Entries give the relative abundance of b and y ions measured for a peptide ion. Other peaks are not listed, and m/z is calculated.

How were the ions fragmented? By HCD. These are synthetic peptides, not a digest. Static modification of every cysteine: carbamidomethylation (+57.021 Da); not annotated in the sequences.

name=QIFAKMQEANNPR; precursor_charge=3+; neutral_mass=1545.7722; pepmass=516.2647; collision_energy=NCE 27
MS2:
    175.12[14] (y1)
    242.15[5] (b2)
    272.17[9] (y2)
    286.15[2] (y5^2)
    386.21[9] (y3)
    480.22[9] (y8^2)
    500.26[26] (y4)
    544.27[37] (y9^2)
    571.29[33] (y5)
    579.79[37] (y10^2)
    653.32[100] (y11^2)
    700.34[26] (y6)
    709.86[9] (y12^2)
    719.39[5] (b6)
    828.40[14] (y7)
    959.44[21] (y8)

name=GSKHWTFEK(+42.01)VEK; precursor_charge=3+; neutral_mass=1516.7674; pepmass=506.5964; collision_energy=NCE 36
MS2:
    145.06[15] (b2)
    147.11[68] (y1)
    205.61[3] (b4^2)
    273.16[4] (b3)
    276.16[51] (y2)
    298.65[20] (b5^2)
    349.17[16] (b6^2)
    375.22[60] (y3)
    410.21[37] (b4)
    411.22[12] (y6^2)
    487.23[5] (b8^2)
    545.33[100] (y4)
    572.28[25] (b9^2)
    596.29[22] (b5)
    623.32[16] (y9^2)
    674.37[99] (y5)
    687.36[4] (y10^2)
    697.34[26] (b6)
    821.44[75] (y6)
    844.41[11] (b7)
    922.49[44] (y7)
    973.45[13] (b8)
    1108.57[15] (y8)

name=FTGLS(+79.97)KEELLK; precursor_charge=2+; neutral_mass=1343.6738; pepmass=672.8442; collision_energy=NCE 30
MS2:
    147.11[100] (y1)
    249.12[42] (b2)
    260.20[56] (y2)
    306.14[20] (b3)
    373.28[28] (y3)
    502.32[22] (y4)
    548.79[85] (y9^2)
    599.31[79] (y10^2)
    631.37[22] (y5)
    759.46[20] (y6)
    843.36[12] (b7)
    926.46[29] (y7)
    972.41[24] (b8)
    1085.49[28] (b9)
    1096.56[33] (y9)
    1198.58[15] (b10)

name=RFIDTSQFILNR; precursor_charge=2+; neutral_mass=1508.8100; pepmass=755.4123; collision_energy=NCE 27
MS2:
    175.12[23] (y1)
    289.16[2] (y2)
    402.25[3] (y3)
    417.26[2] (b3)
    498.25[6] (b8^2)
    515.33[2] (y4)
    532.29[100] (b4)
    554.79[4] (b9^2)
    633.34[2] (b5)
    662.40[4] (y5)
    720.37[2] (b6)
    790.46[2] (y6)
    848.43[9] (b7)
    877.49[6] (y7)
    978.54[97] (y8)
    995.49[14] (b8)
    1093.56[9] (y9)
    1108.58[17] (b9)
    1206.65[6] (y10)
    1221.66[8] (b10)
    1335.71[16] (b11)
    1353.72[20] (y11)

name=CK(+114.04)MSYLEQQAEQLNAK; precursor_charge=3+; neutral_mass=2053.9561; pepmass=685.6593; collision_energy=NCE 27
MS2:
    147.11[20] (y1)
    218.15[12] (y2)
    332.19[30] (y3)
    403.18[11] (b2)
    445.28[23] (y4)
    449.20[16] (b6^2)
    513.72[14] (b7^2)
    515.27[6] (y9^2)
    534.22[7] (b3)
    573.34[20] (y5)
    577.75[14] (b8^2)
    641.78[10] (b9^2)
    677.30[9] (b10^2)
    702.38[57] (y6)
    773.42[100] (y7)
    784.31[41] (b5)
    897.40[59] (b6)
    901.47[51] (y8)
    947.97[5] (y15^2)
    1026.44[30] (b7)
    1029.53[18] (y9)
    1154.50[8] (b8)
    1158.57[10] (y10)

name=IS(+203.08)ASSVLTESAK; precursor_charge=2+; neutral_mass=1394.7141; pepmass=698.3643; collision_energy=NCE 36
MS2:
    147.11[14] (y1)
    218.15[8] (y2)
    305.18[35] (y3)
    434.22[33] (y4)
    535.27[98] (y5)
    648.36[100] (y6)
    747.42[47] (y7)
    834.46[47] (y8)
    921.49[55] (y9)
    992.53[62] (y10)

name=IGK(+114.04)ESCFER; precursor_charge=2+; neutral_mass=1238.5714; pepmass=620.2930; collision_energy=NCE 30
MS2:
    171.11[5] (b2)
    175.12[14] (y1)
    304.16[8] (y2)
    315.17[2] (b5^2)
    413.25[34] (b3)
    451.23[10] (y3)
    535.24[56] (y7^2)
    542.29[9] (b4)
    563.75[65] (y8^2)
    611.26[24] (y4)
    629.33[4] (b5)
    698.29[70] (y5)
    789.36[2] (b6)
    827.34[100] (y6)
    936.42[1] (b7)
    1065.47[3] (b8)
    1069.47[15] (y7)
    1126.49[48] (y8)

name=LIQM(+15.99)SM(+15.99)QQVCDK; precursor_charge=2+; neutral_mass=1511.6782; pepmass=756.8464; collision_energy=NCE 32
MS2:
    147.11[16] (y1)
    227.18[26] (b2)
    262.14[32] (y2)
    355.23[27] (b3)
    389.18[3] (y6^2)
    422.17[100] (y3)
    462.70[2] (y7^2)
    502.27[6] (b4)
    506.22[4] (y8^2)
    521.24[42] (y4)
    579.73[4] (y9^2)
    589.30[2] (b5)
    643.76[12] (y10^2)
    649.30[21] (y5)
    700.30[3] (y11^2)
    736.34[2] (b6)
    777.36[19] (y6)
    864.40[2] (b7)
    924.39[12] (y7)
    992.45[3] (b8)
    1011.42[35] (y8)
    1091.52[2] (b9)
    1158.46[23] (y9)
    1286.52[11] (y10)

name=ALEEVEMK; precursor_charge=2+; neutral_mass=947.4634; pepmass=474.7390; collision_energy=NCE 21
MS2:
    147.11[2] (y1)
    185.13[44] (b2)
    278.15[6] (y2)
    314.17[5] (b3)
    382.68[4] (y6^2)
    407.20[5] (y3)
    439.22[12] (y7^2)
    443.21[2] (b4)
    506.26[6] (y4)
    542.28[1] (b5)
    635.31[19] (y5)
    671.32[1] (b6)
    764.35[100] (y6)
    877.43[4] (y7)

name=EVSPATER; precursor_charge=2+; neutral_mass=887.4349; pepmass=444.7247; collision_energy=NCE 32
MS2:
    175.12[12] (y1)
    229.12[12] (b2)
    287.15[81] (y5^2)
    304.16[10] (y2)
    330.67[18] (y6^2)
    405.21[33] (y3)
    476.25[55] (y4)
    573.30[95] (y5)
    660.33[100] (y6)

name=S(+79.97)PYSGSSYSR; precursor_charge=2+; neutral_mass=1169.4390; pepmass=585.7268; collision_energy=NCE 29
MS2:
    175.12[6] (y1)
    262.15[7] (y2)
    265.06[2] (b2)
    425.21[2] (y3)
    428.12[7] (b3)
    502.23[12] (y9^2)
    512.25[3] (y4)
    599.28[6] (y5)
    656.30[28] (y6)
    743.33[100] (y7)
    906.40[20] (y8)
    1003.45[2] (y9)

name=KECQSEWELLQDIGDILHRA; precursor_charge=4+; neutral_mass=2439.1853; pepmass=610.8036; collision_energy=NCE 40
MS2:
    246.16[28] (y2)
    258.14[22] (b2)
    305.20[5] (y5^2)
    383.21[47] (y3)
    391.22[14] (y7^2)
    447.76[10] (y8^2)
    496.30[46] (y4)
    505.27[10] (y9^2)
    546.23[6] (b4)
    560.30[21] (y14^3)
    569.30[9] (y10^2)
    609.38[56] (y5)
    633.27[8] (b5)
    682.39[5] (y12^2)
    724.41[19] (y6)
    762.31[35] (b6)
    781.43[100] (y7)
    894.52[36] (y8)
    948.39[15] (b7)
    1009.54[48] (y9)
    1077.43[16] (b8)
    1137.60[16] (y10)

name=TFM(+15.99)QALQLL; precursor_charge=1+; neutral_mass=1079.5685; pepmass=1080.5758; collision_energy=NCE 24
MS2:
    524.22[8] (b4)
    595.25[36] (b5)
    708.34[48] (b6)
    832.46[10] (y7)
    836.40[52] (b7)
    949.48[100] (b8)